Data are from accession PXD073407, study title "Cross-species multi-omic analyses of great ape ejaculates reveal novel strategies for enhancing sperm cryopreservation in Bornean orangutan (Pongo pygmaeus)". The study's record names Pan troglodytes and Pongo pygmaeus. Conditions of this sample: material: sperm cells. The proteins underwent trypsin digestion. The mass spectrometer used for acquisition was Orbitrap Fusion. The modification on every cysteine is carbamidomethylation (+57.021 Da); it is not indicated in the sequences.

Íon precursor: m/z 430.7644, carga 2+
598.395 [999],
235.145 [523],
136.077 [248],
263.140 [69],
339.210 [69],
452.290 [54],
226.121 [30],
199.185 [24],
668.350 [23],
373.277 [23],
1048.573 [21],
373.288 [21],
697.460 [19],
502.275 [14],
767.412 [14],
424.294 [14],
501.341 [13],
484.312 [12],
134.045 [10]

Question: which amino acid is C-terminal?
That is lysine (K).

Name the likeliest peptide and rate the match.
{"YVPQLLK": 0.99}

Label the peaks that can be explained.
{"imm. Y": 136.077, "int. PQ": 226.121, "a(2)": 235.145, "b(2)": 263.140, "y(3)": 373.277, "int. PQLL": 452.290, "y(4)-NH3": 484.312, "y(4)": 501.341, "y(5)": 598.395, "y(6)": 697.460}

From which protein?
NAD(P)(+)--arginine ADP-ribosyltransferase (ART3, A0A6D2X3L4, Pan troglodytes), residues 51 to 57 (other genes whose proteins hold it: 2).

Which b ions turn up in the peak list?
b2.

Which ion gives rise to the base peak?
The annotation at m/z 598.395 is y(5), which stands for the last 5 residues (PQLLK), charge 1+.

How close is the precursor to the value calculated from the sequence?
The calculated value is m/z 430.7656, and the resulting error is -2.9 ppm.